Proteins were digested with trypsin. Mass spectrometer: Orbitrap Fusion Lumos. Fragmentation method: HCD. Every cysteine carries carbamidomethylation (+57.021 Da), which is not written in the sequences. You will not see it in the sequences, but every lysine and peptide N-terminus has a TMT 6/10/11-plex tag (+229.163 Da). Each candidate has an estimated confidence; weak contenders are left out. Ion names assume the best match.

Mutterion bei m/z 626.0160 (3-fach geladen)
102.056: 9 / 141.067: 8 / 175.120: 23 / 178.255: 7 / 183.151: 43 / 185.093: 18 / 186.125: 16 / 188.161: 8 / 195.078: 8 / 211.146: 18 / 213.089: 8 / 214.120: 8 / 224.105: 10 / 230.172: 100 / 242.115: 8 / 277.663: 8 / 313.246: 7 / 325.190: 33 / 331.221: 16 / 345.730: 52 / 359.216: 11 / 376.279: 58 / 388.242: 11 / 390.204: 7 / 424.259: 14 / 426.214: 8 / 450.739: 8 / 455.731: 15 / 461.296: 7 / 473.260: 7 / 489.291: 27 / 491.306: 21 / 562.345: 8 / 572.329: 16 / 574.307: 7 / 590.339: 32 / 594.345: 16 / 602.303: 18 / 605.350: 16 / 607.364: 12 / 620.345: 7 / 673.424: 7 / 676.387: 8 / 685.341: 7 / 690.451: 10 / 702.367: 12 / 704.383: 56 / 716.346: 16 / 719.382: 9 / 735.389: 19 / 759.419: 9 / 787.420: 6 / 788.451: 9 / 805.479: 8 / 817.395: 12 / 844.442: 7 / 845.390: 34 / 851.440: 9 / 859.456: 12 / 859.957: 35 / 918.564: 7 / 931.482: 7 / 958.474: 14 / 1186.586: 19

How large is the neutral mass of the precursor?
1875.026 Da, the result of (m/z minus 1.00728) times 3.

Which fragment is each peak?
175.120: y1
690.451: y4
345.730: y4^2
805.479: y5
918.564: y6
759.419: y11^2
359.216: b1
473.260: b2
602.303: b3
716.346: b4
845.390: b5
958.474: b6
1186.586: b8
673.424: y4-NH3
788.451: y5-NH3
331.221: a1
574.307: a3
817.395: a5
620.345: precursor-NH3^3
102.056: immonium E
230.172: intact tag

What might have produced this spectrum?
{"ENENELLDASKR": "very high, 99%"}

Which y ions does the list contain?
y1, y4, y5, y6 and y11.